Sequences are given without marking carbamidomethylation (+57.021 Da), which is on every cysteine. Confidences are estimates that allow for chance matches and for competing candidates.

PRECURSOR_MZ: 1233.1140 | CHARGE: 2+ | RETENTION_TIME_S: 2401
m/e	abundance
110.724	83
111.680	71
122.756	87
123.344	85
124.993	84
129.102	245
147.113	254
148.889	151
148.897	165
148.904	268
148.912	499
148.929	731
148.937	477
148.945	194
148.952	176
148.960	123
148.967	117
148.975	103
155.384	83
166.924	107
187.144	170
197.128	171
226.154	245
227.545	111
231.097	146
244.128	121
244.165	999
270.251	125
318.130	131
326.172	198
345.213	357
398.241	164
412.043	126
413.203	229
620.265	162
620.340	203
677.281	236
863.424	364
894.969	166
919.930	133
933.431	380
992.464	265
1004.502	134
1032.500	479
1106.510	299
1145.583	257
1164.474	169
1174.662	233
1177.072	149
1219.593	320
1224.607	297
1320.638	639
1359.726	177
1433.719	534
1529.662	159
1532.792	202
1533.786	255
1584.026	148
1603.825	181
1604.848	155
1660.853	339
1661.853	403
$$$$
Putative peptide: ITESMDKGAVITLNEGGEGFATPK
Match confidence: almost certain, 99%
Close rivals: none
Modified residues: none | Formula: C106H173N27O38S | Calculated mass: 2464.2156 Da | Intensity explained: 64% | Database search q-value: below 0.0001 | Observed mass: 2464.213 Da | Residues whose order the peaks leave open: I1-D6, G16-E18, G19-A21
Peaks accounted for: {"y1-H2O": 129.102, "y1": 147.113, "a2": 187.144, "b2-H2O": 197.128, "y2-H2O": 226.154, "internal TE": 231.097, "internal DK": 244.128, "y2": 244.165, "internal TES": 318.130, "b3-H2O": 326.172, "y3": 345.213, "y4-H2O": 398.241, "b4-H2O": 413.203, "y6": 620.340, "b6": 677.281, "y9": 863.424, "y18++": 894.969, "b9": 933.431, "y10": 992.464, "a10": 1004.502, "b10": 1032.500, "y11": 1106.510, "b11": 1145.583, "y12": 1219.593, "p-NH3++": 1224.607, "y13": 1320.638, "b13": 1359.726, "y14": 1433.719, "y15": 1532.792, "y15 isotope": 1533.786, "y16": 1603.825, "y17": 1660.853, "y17 isotope": 1661.853}

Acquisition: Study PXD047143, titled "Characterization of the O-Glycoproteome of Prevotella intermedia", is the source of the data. The material is from Prevotella intermedia ATCC 25611 = DSM 20706. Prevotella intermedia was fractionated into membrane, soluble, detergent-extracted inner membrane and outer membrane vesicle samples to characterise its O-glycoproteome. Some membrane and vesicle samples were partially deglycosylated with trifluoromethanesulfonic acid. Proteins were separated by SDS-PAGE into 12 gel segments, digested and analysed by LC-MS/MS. The protein sample was treated with trypsin for digestion. Recorded on Orbitrap Fusion Lumos.